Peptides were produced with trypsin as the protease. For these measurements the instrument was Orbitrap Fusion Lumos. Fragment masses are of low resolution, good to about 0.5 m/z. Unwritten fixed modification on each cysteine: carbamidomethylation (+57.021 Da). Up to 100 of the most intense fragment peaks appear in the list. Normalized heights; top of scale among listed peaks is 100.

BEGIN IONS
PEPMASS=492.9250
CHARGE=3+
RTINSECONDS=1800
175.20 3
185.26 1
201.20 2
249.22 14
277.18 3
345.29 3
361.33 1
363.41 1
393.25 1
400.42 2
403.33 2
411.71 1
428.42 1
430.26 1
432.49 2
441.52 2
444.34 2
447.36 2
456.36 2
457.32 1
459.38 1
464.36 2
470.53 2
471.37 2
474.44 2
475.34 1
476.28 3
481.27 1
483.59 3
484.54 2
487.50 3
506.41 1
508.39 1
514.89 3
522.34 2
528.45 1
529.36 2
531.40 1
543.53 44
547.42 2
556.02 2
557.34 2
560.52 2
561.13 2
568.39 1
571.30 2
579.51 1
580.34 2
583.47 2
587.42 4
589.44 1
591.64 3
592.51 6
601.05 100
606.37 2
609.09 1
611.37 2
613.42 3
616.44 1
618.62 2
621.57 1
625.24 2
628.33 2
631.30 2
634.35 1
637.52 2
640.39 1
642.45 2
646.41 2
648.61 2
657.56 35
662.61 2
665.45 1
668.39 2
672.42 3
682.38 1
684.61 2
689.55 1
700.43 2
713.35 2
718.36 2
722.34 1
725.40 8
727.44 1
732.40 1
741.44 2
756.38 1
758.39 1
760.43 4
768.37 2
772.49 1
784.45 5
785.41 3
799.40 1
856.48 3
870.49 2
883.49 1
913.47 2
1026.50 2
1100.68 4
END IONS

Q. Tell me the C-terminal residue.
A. That is arginine (R).

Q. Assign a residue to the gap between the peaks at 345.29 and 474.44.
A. The gap comes to 129.15. The residue that fits is glutamate (E), residue mass 129.04.

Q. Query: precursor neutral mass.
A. 1475.753 Da, i.e. (m/z − 1.00728) × 3.

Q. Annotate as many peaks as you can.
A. 175.20 y1; 345.29 y3; 474.44 y4; 571.30 y5; 725.40 y7; 441.52 y8(2+); 514.89 y9(2+); 543.53 y10(2+); 601.05 y11(2+); 657.56 y12(2+); 277.18 b2; 249.22 a2

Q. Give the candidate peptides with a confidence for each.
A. YLDGFRPGPEGIR
Probability correct: 99%

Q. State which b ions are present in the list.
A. b2.

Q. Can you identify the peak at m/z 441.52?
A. The ion y8(2+) gives the peak at m/z 441.52; it corresponds to the last 8 residues (RPGPEGIR), charge 2+.